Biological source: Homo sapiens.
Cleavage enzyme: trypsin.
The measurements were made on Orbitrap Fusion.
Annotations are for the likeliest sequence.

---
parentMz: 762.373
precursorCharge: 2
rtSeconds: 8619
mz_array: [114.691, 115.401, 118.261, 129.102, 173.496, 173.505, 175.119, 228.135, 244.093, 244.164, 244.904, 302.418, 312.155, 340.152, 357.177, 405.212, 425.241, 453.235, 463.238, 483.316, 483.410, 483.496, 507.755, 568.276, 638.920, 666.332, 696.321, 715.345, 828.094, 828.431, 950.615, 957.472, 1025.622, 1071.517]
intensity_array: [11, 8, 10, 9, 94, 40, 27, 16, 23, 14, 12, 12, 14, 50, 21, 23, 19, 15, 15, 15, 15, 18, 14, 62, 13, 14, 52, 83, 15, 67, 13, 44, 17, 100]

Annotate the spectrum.
175.119 y1 | 405.212 y3 | 568.276 y4 | 715.345 y5 | 828.431 y6 | 957.472 y7 | 1071.517 y8 | 340.152 b3 | 453.235 b4 | 696.321 b6 | 312.155 a3 | 425.241 a4 | 228.135 internal IN | 244.093 internal NE | 357.177 internal INE

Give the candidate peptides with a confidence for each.
(pyro)-QEVINELFYTER, probability 0.99

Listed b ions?
b3, b4 and b6.